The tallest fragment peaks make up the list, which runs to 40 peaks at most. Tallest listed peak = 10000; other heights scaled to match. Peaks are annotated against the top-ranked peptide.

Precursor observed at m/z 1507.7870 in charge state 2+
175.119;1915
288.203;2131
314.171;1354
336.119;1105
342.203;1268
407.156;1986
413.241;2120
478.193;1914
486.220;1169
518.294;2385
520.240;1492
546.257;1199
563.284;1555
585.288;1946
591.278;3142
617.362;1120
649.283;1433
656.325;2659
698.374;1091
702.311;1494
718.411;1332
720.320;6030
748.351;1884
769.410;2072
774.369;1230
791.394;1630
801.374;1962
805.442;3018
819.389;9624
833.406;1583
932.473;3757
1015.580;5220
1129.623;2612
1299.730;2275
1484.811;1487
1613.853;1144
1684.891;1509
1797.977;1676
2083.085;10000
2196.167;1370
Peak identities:
ion	m/z
y1	175.12
y2	288.20
y4	518.29
y5	617.36
y6	718.41
y7	805.44
y9	1015.58
y10	1129.62
y12	1299.73
y14	1484.81
y15	1613.85
y16	1684.89
y17	1797.98
b4	407.16
b5	478.19
b6	591.28
b7	720.32
b8	819.39
b9	932.47
b7-H2O	702.31
b8-H2O	801.37
a6	563.28
a8	791.39
int. ALE	314.17
int. YGD	336.12
int. LEV	342.20
int. ALEV	413.24
Potential peptides: {"AYGDALEVIPSTLAENAGLNPISTVTELR": 0.99}
Mods: none | Theoretical neutral mass: 3013.5608 Da | Precursor error: -0.4 ppm | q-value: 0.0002 | Measured neutral mass: 3013.559 Da | Order not shown by the fragments: A1-D4, P10-T12, N16-A17, G18-L19, P21-I22, T26-E27

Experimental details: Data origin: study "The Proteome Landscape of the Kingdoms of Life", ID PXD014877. Experimental condition: organism: Gallus gallus; fraction: high-pH fraction 7. enzyme=trypsin. Tandem mass spectra were obtained on Q Exactive by means of HCD fragmentation.